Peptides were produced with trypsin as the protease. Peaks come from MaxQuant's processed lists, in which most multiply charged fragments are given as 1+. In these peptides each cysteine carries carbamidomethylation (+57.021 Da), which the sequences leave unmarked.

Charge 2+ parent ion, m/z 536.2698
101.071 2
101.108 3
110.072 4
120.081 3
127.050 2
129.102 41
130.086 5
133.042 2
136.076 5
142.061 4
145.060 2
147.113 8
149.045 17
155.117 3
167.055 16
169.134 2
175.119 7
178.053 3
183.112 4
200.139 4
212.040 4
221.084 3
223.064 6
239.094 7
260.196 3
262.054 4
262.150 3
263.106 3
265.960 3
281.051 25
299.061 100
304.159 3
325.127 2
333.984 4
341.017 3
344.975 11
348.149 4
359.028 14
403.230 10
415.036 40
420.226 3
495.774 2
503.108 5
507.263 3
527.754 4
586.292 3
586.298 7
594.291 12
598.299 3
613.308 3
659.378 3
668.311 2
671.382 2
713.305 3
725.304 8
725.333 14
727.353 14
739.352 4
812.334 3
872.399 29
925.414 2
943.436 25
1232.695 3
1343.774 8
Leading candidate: KAFMSSCLK, high, 99%
PTMs: only the fixed ones | Monoisotopic mass: 1070.5253 Da | Error: -0.2 ppm | Matched intensity: 30% | Backbone bonds with an ion: 8 of 8 | Precursor neutral mass: 1070.525 Da | Stretches of unproven order: none
Fragment annotation: a_1 101.108, imm. F 120.081, y_1-H2O 129.102, y_1-NH3 130.086, imm. C(cam) 133.042, y_1 147.113, b_2-NH3 183.112, b_2 200.139, y_2 260.196, y_3 420.226, y_4 507.263, parent-NH3^2 527.754, y_5 594.291, y_6 725.333, b_7 812.334, y_7 872.399, y_8 943.436